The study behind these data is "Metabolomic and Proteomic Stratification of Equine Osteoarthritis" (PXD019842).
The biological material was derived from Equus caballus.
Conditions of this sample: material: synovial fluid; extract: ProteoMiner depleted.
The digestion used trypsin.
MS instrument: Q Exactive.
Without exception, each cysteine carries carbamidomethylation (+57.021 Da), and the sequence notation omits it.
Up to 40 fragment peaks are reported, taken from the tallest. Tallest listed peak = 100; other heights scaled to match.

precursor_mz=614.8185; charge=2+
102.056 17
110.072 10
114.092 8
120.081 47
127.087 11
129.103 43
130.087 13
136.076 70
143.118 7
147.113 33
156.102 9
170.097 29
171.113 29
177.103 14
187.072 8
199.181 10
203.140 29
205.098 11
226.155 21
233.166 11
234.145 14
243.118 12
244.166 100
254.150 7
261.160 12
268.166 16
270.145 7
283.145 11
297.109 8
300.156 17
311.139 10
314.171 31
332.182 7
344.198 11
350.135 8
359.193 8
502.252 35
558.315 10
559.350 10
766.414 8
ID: LGEYFLFDPK
Chance of being right: 99%
Modified residues: none
Formula: C61H85N11O16
Calculated monoisotopic mass: 1227.6176 Da
Mass error: +4.0 ppm
Share of listed intensity explained: 61%
Backbone bonds with an ion: 6 of 9
Protein's organism: Equus caballus
Peptide ends: one end was not made by the enzyme
Assignments: 147.113 (y1), 244.166 (y2), 359.193 (y3), 766.414 (y6), 171.113 (b2), 300.156 (b3), 129.103 (y1-H2O), 130.087 (y1-NH3), 226.155 (y2-H2O), 143.118 (a2), 187.072 (GE internal), 233.166 (FL-CO internal), 261.160 (FL internal), 283.145 (YF-CO internal), 311.139 (YF internal), 350.135 (GEY internal), 102.056 (imm. E), 120.081 (imm. F), 136.076 (imm. Y)